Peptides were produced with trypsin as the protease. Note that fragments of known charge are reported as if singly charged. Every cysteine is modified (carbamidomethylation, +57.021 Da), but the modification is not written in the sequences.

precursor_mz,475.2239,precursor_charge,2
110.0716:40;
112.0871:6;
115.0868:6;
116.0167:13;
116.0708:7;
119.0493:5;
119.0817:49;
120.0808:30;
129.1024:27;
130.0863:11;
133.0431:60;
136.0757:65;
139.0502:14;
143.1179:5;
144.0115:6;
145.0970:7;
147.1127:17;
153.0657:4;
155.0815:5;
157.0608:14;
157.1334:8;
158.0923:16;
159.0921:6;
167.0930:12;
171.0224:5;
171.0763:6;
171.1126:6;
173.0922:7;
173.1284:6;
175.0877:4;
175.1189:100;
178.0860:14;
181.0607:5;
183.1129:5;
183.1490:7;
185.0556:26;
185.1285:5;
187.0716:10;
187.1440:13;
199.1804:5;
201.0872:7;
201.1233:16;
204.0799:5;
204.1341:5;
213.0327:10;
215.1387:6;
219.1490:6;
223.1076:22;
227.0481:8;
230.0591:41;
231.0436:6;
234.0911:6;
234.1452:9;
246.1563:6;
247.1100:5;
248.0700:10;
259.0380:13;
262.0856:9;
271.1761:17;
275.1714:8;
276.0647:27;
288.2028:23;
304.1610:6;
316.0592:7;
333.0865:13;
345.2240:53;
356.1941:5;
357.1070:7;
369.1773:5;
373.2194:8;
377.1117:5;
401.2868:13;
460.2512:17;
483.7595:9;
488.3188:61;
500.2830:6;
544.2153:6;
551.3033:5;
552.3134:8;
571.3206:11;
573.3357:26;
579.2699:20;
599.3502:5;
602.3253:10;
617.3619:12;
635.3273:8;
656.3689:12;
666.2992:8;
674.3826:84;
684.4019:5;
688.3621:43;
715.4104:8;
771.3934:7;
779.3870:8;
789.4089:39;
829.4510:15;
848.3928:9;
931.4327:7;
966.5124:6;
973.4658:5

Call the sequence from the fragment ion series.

With m/z 475.2239 and charge 2+, the precursor has a neutral mass of 948.433 Da.

y ladder (C-terminus first), start = water + proton (19.018):
y1 175.1189: +156.1011 = R
y2 288.2028: +113.0839 = L/I
y3 401.2868: +113.0840 = L/I
y4 488.3188: +87.0320 = S
y5 617.3619: +129.0431 = E
y6 674.3826: +57.0207 = G
y7 789.4089: +115.0263 = D
The whole peptide (MH+) lies 160.03 above the last y ion, matching C(+57.02)

b series, N-terminal end first, starting from the mass of a proton (1.007):
b2 276.0647: +275.0574 = a mass that would fit C(+57.02) + D
b3 333.0865: +57.0218 = G

The spectrum matches CDGESLLR, whose calculated mass is 948.433 Da. Note that the steps do not separate L from I.

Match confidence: 0.99
Annotated peaks:
175.1189: y1
288.2028: y2
401.2868: y3
488.3188: y4
617.3619: y5
674.3826: y6
789.4089: y7
276.0647: b2
333.0865: b3
158.0923: y1-NH3
271.1761: y2-NH3
599.3502: y5-H2O
656.3689: y6-H2O
771.3934: y7-H2O
133.0431: a1
248.0700: a2
112.0871: imm. R-NH3